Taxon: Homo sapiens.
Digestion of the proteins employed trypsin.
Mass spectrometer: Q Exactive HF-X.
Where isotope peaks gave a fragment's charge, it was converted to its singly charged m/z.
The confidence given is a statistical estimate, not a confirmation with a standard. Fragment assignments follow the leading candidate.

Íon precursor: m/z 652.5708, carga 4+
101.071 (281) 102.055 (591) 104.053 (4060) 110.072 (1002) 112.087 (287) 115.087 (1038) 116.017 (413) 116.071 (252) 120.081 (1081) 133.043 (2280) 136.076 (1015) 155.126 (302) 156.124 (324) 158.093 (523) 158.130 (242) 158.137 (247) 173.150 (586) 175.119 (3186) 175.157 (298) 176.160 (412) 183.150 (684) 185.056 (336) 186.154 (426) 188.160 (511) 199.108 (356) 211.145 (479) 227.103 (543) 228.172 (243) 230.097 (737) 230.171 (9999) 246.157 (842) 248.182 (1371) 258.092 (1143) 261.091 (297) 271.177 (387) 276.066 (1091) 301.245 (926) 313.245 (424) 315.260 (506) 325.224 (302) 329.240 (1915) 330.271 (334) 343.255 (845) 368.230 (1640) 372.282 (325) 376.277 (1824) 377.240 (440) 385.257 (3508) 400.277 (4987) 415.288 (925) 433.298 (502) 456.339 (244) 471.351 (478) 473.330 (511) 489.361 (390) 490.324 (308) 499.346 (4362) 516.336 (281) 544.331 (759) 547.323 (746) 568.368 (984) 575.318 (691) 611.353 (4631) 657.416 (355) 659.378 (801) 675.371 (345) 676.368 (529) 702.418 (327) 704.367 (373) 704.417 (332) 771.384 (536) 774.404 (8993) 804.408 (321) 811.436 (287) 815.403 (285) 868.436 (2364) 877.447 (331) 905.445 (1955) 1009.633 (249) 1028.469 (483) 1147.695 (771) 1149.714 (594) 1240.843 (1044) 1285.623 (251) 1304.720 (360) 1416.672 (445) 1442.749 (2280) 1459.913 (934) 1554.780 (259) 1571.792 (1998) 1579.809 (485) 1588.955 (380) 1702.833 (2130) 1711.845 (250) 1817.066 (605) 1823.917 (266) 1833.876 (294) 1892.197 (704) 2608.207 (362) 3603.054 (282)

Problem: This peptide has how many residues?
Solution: The peptide is 18 residues long.

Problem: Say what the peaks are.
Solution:
ion	m/z
y1	175.119
y3	385.257
y5	611.353
y6	771.384
y7	868.436
y8	1028.469
y10	1442.749
y11	1571.792
y12	1702.833
y13	1833.876
b1	329.240
b2	400.277
b3	499.346
b4	659.378
b5	774.404
b6	905.445
b10	1579.809
y1-NH3	158.093
y2-NH3	271.177
y3-NH3	368.230
a1	301.245
a2	372.282
a3	471.351
a6	877.447
internal-PL-CO	183.150
internal-PE-CO	199.108
internal-PL	211.145
internal-PE	227.103
internal-C[Carbamidomethyl]P-CO	230.097
internal-C[Carbamidomethyl]P	258.092
internal-ME	261.091
internal-C[Carbamidomethyl]D	276.066
internal-GK[TMT6plex]	415.288
internal-EGK[TMT6plex]	544.331
internal-GK[TMT6plex]C[Carbamidomethyl]	575.318
internal-MEGK[TMT6plex]	675.371
imm(E)	102.055
imm(M)	104.053
imm(R-NH3)	112.087
imm(C(cam))	133.043
whole tag	230.171

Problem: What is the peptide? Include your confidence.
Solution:
- [TMT6plex]-VAVC[Carbamidomethyl]DMMEGK[TMT6plex]C[Carbamidomethyl]PC[Carbamidomethyl]PEPLR	0.99